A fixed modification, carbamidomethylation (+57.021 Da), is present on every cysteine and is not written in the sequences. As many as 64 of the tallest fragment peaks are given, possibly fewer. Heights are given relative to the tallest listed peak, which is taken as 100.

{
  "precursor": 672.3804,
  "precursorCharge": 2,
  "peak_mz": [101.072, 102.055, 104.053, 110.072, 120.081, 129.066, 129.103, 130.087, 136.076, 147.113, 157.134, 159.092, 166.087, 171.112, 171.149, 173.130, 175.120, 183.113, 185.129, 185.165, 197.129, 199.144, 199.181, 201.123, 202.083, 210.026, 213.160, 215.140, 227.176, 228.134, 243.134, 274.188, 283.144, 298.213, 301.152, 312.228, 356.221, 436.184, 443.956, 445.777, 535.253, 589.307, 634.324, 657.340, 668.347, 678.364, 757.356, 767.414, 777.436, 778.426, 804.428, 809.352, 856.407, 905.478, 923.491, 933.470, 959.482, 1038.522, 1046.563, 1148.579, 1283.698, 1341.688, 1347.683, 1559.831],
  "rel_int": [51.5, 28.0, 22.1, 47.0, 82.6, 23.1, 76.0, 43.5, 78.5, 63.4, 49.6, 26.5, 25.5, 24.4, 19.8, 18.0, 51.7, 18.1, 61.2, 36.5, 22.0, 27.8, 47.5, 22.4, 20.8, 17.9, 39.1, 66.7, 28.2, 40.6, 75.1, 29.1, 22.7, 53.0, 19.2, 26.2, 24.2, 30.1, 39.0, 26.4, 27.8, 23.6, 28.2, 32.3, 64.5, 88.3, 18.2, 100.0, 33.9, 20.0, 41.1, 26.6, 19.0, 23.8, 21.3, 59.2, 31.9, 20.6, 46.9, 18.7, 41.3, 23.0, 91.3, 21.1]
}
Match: ALLLEGLVVCEK - 90%
Mass error: -5.0 ppm
Intensity explained: 27%
Bonds covered: 8 of 11
Protein match: PRP1 splicing factor N-terminal domain-containing protein (Tb11.01.7330, Q381L7)
Species: Trypanosoma brucei
Residues whose order the peaks leave open: A1-L2, G6-L7, C10-E11
Peak labels: 147.11 -> y1; 436.18 -> y3; 535.25 -> y4; 634.32 -> y5; 804.43 -> y7; 933.47 -> y8; 1046.56 -> y9; 185.13 -> b2; 298.21 -> b3; 129.10 -> y1-18; 130.09 -> y1-17; 157.13 -> a2; 312.23 -> LVV internal; 356.22 -> LLE internal; 102.06 -> imm(E)

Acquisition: Taxonomy: Trypanosoma brucei. The sample: material: cells; time: bloodstream form. The peptides result from digestion with trypsin. Spectra were acquired on Q Exactive. These are deconvoluted peaks, so an ion of higher charge, the precursor included, can appear at its 1+ m/z.